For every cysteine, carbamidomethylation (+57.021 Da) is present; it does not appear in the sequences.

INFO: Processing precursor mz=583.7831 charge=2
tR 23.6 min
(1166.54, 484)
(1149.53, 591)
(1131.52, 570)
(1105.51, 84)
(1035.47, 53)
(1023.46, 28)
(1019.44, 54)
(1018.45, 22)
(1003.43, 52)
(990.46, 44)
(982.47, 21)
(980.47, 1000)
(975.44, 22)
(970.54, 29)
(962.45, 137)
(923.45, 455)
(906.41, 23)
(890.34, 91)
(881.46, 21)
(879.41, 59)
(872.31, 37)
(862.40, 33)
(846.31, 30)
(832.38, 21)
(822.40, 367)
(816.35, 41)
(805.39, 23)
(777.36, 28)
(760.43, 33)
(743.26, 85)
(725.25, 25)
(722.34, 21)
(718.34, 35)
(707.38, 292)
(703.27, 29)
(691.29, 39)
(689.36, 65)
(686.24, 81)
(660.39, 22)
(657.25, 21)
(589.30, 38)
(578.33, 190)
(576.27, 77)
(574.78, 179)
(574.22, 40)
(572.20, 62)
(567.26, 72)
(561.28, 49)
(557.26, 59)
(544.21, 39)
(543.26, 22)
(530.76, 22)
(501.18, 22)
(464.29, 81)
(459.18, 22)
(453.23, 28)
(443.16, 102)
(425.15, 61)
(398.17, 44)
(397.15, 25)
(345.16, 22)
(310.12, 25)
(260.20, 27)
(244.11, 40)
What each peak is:
- y_2, 260.20
- y_4, 464.29
- y_5, 578.33
- y_6, 707.38
- y_7, 822.40
- y_8, 923.45
- y_9, 980.47
- b_2, 244.11
- b_3, 345.16
- b_6, 703.27
- y_8-H2O 2+, 453.23
- b_6-NH3, 686.24
- b_7-NH3, 743.26
- b_8-NH3, 890.34
- prec-H2O 2+, 574.78
Suggested sequence: WGTDENGFIK, firm, 99%
Chemical formula: C53H75N13O17
Mass error: +9.6 ppm
Share of listed intensity explained: 45%
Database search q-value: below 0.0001
Observed mass: 1165.552 Da

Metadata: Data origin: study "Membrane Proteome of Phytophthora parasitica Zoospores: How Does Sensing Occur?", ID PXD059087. Sample: Phytophthora nicotianae. The digest was prepared with trypsin. Instrument | timsTOF Pro.